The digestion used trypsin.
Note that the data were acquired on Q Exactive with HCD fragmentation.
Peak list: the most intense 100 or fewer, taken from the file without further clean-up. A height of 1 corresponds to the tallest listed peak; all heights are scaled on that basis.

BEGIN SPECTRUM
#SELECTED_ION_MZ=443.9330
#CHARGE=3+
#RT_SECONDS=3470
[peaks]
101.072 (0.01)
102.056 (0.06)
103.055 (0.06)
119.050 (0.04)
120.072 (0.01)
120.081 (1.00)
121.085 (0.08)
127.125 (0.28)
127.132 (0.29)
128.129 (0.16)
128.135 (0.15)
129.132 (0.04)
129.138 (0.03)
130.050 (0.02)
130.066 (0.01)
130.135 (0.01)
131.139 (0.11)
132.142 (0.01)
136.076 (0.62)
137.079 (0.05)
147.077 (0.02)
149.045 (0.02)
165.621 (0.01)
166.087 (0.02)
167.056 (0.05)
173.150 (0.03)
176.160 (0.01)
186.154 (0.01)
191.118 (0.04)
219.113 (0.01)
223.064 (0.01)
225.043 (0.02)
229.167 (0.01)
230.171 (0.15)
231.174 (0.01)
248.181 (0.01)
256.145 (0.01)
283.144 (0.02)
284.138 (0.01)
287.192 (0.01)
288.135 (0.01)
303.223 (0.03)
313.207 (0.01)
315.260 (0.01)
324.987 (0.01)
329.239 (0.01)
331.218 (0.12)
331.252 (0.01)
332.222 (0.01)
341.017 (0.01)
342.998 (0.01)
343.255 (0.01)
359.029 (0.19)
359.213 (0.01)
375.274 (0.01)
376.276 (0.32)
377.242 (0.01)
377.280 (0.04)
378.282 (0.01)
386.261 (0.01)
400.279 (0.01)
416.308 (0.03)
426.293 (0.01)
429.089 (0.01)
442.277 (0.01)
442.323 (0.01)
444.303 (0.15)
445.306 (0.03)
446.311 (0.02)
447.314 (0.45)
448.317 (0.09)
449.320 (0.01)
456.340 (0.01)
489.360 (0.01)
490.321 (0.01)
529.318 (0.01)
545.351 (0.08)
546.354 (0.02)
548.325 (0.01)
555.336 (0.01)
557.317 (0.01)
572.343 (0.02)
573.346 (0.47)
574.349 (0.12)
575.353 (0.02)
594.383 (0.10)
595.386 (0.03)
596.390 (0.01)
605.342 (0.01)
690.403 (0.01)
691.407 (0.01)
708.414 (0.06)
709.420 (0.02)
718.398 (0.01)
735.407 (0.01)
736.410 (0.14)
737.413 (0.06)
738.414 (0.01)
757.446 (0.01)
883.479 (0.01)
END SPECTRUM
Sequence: (tmt)-TLEYFAK(tmt) [firm, 98%]
PTMs: a TMT 6/10/11-plex tag on the N-terminus and a TMT 6/10/11-plex tag on K7 | Monoisotopic mass: 1328.7746 Da | Precursor mass error: +1.9 ppm | Share of listed intensity explained: 84% | Cleavages seen: 5 of 6 | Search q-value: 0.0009 | Neutral mass: 1328.777 Da
Peak identities: 120.081 = imm F, 136.076 = imm Y, 573.346 = b(3), 447.314 = y(2), 376.276 = y(1), 127.132 = reporter ion, 127.125 = reporter ion, 128.129 = reporter ion, 128.135 = reporter ion, 230.171 = cleaved tag, 736.410 = b(4), 574.349 = b(3) M+1, 331.218 = b(1), 131.139 = reporter ion, 594.383 = y(3), 448.317 = y(2) M+1, 121.085 = imm F M+1, 545.351 = a(3), 102.056 = imm E, 708.414 = a(4), 737.413 = b(4) M+1, 137.079 = imm Y M+1, 377.280 = y(1) M+1, 129.132 = reporter ion, 191.118 = internal FA-CO, 129.138 = reporter ion, 416.308 = a(2), 595.386 = y(3) M+1, 303.223 = a(1), 709.420 = a(4) M+1, 546.354 = a(3) M+1, 575.353 = b(3) M+2, 332.222 = b(1) M+1, 426.293 = b(2)-H2O, 449.320 = y(2) M+2, 130.135 = reporter ion, 231.174 = cleaved tag M+1, 718.398 = b(4)-H2O, 738.414 = b(4) M+2, 757.446 = y(4), 219.113 = internal FA, 596.390 = y(3) M+2, 378.282 = y(1) M+2, 555.336 = b(3)-H2O, 132.142 = reporter ion M+1, 883.479 = b(5)